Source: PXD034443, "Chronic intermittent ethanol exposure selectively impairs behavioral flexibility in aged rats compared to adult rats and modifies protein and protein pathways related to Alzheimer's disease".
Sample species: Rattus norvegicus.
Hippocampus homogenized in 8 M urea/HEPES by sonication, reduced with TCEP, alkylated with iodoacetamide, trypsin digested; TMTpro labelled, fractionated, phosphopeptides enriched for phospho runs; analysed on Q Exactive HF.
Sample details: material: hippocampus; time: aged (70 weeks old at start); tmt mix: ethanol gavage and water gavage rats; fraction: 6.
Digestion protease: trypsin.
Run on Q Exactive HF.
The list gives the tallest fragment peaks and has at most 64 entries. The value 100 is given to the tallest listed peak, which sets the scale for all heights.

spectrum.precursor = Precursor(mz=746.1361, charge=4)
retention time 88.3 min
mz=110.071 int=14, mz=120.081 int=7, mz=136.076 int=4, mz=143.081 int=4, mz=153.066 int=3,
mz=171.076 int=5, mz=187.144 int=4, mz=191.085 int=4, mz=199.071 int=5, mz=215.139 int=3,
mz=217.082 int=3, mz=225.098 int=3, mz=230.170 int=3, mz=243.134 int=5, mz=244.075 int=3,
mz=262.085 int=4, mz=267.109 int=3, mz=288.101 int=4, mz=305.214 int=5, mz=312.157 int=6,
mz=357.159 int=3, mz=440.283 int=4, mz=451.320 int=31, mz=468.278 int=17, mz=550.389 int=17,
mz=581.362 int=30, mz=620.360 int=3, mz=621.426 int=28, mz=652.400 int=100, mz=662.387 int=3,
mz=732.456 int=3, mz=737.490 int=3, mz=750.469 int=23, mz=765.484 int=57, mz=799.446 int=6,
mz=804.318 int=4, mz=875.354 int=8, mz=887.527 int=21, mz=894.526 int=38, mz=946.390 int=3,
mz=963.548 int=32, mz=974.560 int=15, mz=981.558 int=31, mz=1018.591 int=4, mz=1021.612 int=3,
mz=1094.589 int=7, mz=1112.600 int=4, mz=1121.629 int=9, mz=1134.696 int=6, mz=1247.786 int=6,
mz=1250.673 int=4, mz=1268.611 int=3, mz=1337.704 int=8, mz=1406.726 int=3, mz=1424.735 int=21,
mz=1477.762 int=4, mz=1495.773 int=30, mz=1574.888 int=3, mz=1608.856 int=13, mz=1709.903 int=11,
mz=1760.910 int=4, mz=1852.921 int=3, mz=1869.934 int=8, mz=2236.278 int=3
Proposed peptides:
1. [TMTpro]-YLALESMC[Carbamidomethyl]TLASSEFSHEAVK[TMTpro], secure, 99%
Modifications: a TMTpro tag on the N-terminus, carbamidomethylation on C8 and a TMTpro tag on K21
Precursor error: -0.6 ppm
Matched intensity: 88%
Bonds covered: 20 of 20
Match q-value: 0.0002
Precursor neutral mass: 2980.515 Da
Order taken from the database: none
Peak identities: {"y1 +K[TMTpro]": 451.320, "y2 +V": 550.389, "y3 +A": 621.426, "y4 +E": 750.469, "y5 +H": 887.527, "y6 +S": 974.560, "y7 +F": 1121.629, "y8 +E": 1250.673, "y9 +S": 1337.704, "y10 +S": 1424.735, "y11 +A": 1495.773, "y12 +L": 1608.856, "y13 +T": 1709.903, "y14 +C[Carbamidomethyl]": 1869.934, "b1 +[TMTpro]-Y": 468.278, "b2 +L": 581.362, "b3 +A": 652.400, "b4 +L": 765.484, "b5 +E": 894.526, "b6 +S": 981.558, "b7 +M": 1112.600, "y4-H2O": 732.456, "y10-H2O": 1406.726, "y11-H2O": 1477.762, "y14-NH3": 1852.921, "b6-H2O": 963.548, "b7-H2O": 1094.589, "a1": 440.283, "a4": 737.490, "int(TL-CO)": 187.144, "int(ES-H2O)": 199.071, "int(TL)": 215.139, "int(ES)": 217.082, "int(SH)": 225.098, "int(LE)": 243.134, "int(C[Carbamidomethyl]T-H2O)": 244.075, "int(C[Carbamidomethyl]T)": 262.085, "int(HE)": 267.109, "immonium H": 110.071, "immonium F": 120.081, "immonium Y": 136.076, "cleaved tag": 305.214}